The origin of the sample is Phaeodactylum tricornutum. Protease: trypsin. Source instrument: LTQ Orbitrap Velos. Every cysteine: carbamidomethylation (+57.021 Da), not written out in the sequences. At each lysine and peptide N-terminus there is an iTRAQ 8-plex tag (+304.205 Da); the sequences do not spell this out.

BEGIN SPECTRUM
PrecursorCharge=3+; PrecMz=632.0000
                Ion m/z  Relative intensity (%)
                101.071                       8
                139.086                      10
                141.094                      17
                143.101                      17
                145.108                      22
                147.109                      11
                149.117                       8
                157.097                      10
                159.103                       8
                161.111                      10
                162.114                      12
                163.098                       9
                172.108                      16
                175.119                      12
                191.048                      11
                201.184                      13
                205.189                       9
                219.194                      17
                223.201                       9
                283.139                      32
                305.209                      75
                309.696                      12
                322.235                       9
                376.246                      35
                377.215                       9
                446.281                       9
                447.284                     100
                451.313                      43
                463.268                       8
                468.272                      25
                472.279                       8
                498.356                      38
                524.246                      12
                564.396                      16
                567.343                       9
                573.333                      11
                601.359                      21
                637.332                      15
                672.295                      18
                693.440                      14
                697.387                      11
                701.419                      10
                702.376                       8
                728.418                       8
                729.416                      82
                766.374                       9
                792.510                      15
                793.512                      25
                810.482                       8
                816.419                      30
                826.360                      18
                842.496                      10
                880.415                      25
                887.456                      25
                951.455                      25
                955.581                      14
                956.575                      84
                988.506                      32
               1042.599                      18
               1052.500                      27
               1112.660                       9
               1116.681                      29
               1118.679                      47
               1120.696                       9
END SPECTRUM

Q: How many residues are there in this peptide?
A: The peptide is 15 residues long.

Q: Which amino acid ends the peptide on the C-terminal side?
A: It is arginine (R).

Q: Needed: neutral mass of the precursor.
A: 1892.978 Da, which is the difference m/z − 1.00728 multiplied by 3.

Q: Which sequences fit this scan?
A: AAPGQLTANEIM(ox)TTR
Estimated confidence: very high

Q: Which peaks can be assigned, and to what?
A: 101.071: immonium Q, 175.119: y1, 283.139: internal PGQ, 305.209: tag ion, 376.246: b1, 377.215: y3, 447.284: b2, 524.246: y4, 573.333: y5-CH4SO, 601.359: b4, 637.332: y5, 701.419: a5, 702.376: y6-CH4SO, 729.416: b5, 766.374: y6, 816.419: y7-CH4SO, 842.496: b6, 880.415: y7, 887.456: y8-CH4SO, 951.455: y8, 988.506: y9-CH4SO, 1052.500: y9

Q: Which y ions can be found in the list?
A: y1, y3, y4, y5, y6, y7, y8 and y9.

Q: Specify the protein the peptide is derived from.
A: Shikimate dehydrogenase (NADP(+)) (PHATRDRAFT_45535, B7FY07), residues 499 to 513.

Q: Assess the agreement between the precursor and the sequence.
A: Against the calculated m/z of 632.0050, the error is -8.0 ppm.